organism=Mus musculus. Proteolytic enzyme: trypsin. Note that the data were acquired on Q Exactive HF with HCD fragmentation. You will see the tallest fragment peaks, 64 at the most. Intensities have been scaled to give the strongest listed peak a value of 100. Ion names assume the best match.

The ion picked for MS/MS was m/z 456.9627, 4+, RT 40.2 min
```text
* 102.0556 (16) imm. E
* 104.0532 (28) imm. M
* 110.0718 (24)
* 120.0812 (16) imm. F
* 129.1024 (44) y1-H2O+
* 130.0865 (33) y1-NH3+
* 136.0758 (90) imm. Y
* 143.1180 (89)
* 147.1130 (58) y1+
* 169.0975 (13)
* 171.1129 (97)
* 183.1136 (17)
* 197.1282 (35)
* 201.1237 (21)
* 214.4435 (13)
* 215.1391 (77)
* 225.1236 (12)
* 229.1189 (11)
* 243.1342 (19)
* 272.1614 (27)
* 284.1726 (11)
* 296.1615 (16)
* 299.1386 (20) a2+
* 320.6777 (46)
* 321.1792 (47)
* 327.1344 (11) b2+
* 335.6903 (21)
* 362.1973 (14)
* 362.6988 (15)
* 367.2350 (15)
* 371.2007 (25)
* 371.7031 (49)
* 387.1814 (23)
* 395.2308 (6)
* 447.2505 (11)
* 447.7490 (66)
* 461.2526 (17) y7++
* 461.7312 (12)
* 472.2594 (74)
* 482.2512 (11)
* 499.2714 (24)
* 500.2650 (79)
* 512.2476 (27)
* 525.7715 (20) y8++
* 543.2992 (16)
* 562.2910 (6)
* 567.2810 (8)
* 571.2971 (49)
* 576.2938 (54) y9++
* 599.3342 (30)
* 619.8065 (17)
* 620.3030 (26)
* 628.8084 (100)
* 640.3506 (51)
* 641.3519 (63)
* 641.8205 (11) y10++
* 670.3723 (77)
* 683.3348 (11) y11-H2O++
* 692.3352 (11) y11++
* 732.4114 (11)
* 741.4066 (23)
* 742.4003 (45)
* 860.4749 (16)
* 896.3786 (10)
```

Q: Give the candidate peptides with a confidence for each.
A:
  YYDTMTEEGRFREK	secure, 99%

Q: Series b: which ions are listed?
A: b2.

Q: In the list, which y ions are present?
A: y1, y7, y8, y9, y10 and y11.

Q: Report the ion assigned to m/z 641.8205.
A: The ion at m/z 641.8205 is y10++, corresponding to the last 10 residues (MTEEGRFREK), charge 2+.

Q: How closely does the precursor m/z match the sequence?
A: The deviation from the calculated m/z of 456.9610 is +3.7 ppm.